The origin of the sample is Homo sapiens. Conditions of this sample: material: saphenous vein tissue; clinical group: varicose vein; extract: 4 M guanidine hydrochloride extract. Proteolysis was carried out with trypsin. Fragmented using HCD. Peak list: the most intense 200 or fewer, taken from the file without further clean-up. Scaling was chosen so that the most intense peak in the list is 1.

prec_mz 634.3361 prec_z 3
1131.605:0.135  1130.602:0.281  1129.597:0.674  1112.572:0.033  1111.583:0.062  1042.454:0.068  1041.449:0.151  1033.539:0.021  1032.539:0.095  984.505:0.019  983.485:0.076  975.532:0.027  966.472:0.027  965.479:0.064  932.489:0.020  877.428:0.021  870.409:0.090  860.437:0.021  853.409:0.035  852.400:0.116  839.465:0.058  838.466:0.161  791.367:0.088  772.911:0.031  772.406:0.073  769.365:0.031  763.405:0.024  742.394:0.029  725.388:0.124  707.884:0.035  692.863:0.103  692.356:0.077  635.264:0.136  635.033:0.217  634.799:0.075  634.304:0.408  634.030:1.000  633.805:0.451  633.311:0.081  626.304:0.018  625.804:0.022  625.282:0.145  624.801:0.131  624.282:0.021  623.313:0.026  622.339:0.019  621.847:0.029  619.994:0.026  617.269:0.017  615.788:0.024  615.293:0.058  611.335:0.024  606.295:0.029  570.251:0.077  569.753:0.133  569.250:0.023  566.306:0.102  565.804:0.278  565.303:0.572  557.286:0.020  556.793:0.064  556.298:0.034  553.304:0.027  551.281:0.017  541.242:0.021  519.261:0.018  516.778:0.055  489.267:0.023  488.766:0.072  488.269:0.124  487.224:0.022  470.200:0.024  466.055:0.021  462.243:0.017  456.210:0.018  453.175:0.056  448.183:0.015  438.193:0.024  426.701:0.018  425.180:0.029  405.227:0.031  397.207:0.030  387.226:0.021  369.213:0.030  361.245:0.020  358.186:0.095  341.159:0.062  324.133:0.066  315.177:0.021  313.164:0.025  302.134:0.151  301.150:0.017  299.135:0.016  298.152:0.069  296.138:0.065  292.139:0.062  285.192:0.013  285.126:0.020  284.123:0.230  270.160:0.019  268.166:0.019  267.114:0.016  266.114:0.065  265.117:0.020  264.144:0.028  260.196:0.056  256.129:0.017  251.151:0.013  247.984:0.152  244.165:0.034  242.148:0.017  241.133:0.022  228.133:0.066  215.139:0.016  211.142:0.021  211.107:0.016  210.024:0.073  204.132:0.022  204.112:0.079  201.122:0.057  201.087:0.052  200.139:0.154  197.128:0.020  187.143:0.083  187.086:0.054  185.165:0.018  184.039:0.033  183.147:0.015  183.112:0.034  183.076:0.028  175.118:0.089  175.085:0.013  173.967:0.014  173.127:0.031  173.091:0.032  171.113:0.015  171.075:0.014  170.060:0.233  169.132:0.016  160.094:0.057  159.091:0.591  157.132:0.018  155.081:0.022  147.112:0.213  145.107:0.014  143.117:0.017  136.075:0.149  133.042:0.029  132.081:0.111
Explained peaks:
- Y immonium, 136.075
- y1, 147.112
- int(PG), 155.081
- W immonium, 159.091
- W immonium M+1, 160.094
- int(AT), 173.091
- int(EA-H2O), 183.076
- int(IP-CO), 183.147
- int(TI-CO), 187.143
- int(TI-H2O), 197.128
- int(LN-CO), 200.139
- int(EA), 201.087
- int(IP), 211.142
- int(TI), 215.139
- int(LN), 228.133
- int(HL), 251.151
- y2, 260.196
- int(YT), 265.117
- int(IPG), 268.166
- int(EAT-H2O), 284.123
- int(EAT-H2O) M+1, 285.126
- int(PGH), 292.139
- int(EAT), 302.134
- b2-NH3, 341.159
- b2, 358.186
- y3, 361.245
- int(TIPG), 369.213
- int(IPGH), 405.227
- b3-NH3, 470.200
- b3, 487.224
- y8²⁺, 488.269
- y9²⁺, 516.778
- b4-NH3, 541.242
- y10-H2O²⁺, 556.298
- y10-NH3²⁺, 556.793
- y10²⁺, 565.303
- y10²⁺ M+1, 565.804
- y10²⁺ M+2, 566.306
- int(PGHLNS), 606.295
- y5, 611.335
- y11²⁺, 621.847
- y13²⁺, 707.884
- y6, 725.388
- y14-H2O²⁺, 763.405
- b6, 772.406
- y7, 838.466
- y7 M+1, 839.465
- y8, 975.532
- y9, 1032.539
- y9 M+1, 1033.539
- y10-H2O, 1111.583
- y10-NH3, 1112.572
- y10, 1129.597
- y10 M+1, 1130.602
- y10 M+2, 1131.605
Top candidate: [Carbamyl]-WKEATIPGHLNSYTIK (0.95) or WK[Carbamyl]EATIPGHLNSYTIK (0.05)
The site of the modification is ambiguous.
Mods: carbamylation on the N-terminus | Share of listed intensity explained: 47% | Protein match: Fibronectin (FN1, P02751) | Residues: 654-669 | Taxon: Homo sapiens | Neutral mass: 1899.986 Da